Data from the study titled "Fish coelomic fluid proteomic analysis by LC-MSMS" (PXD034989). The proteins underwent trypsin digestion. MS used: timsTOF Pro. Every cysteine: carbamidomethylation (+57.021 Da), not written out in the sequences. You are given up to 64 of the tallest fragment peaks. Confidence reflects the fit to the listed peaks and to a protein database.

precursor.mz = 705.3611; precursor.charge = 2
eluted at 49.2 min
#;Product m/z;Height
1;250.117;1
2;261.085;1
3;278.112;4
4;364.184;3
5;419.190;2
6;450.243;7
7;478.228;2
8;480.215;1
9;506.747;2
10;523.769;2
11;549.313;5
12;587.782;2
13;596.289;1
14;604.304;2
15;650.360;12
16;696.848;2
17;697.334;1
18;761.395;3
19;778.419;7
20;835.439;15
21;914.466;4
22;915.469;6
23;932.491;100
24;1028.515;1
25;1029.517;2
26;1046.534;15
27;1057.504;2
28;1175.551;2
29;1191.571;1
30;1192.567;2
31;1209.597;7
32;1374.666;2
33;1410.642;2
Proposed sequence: SIYNPGQTVQFR
How sure: 99%
Mods: none; Elemental formula: C63H96N18O19; Mass error: -1.6 ppm; Matched intensity: 88%; Cleavages seen: 8 of 11; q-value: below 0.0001; Precursor neutral mass: 1408.708 Da; Order taken from the database: S1-I2, Q10-R12
Annotated peaks:
- internal YN-CO, 250.117
- internal YN, 278.112
- b3, 364.184
- y3, 450.243
- b4, 478.228
- y9 2+, 523.769
- y4, 549.313
- y5, 650.360
- prec-NH3 2+, 696.848
- y6-NH3, 761.395
- y6, 778.419
- y7, 835.439
- y8-NH3, 915.469
- y8, 932.491
- y9-H2O, 1028.515
- y9, 1046.534
- y10-NH3, 1192.567
- y10, 1209.597